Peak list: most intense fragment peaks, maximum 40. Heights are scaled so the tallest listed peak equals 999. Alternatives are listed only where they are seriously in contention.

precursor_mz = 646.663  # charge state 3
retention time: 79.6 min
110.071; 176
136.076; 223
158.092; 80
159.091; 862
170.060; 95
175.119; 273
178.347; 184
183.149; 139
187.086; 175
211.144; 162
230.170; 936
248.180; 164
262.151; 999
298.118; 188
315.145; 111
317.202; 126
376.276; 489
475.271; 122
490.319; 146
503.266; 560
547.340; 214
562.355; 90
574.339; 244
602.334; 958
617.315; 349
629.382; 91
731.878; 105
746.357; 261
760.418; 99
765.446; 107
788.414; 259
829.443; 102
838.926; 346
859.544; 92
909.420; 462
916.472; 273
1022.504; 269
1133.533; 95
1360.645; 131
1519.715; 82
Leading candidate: [+229.1629]-DGTVWQLYEWQQR - 99%
Formula: C86[13C]4H129N22[15N]O25 | Matched intensity: 61% | Observed mass: 1936.967 Da
Assignments: 136.076 Y immonium, 158.092 y1-NH3, 159.091 W immonium, 175.119 y1, 230.170 cleaved tag, 315.145 internal WQ, 317.202 a1, 475.271 a3, 503.266 b3, 574.339 a4, 602.334 b4, 617.315 y4, 746.357 y5, 760.418 a5, 788.414 b5, 909.420 y6, 916.472 b6, 1022.504 y7, 1133.533 y8-NH3

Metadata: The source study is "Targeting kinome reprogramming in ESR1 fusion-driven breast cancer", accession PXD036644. Organisms in this study: Homo sapiens and Mus musculus. Sample details: material: patient-derived xenograft tumor; clinical group: ER-positive breast cancer; fraction: 04. Proteins were proteolysed with trypsin. Acquisition details: instrument LTQ Orbitrap, fragmentation HCD.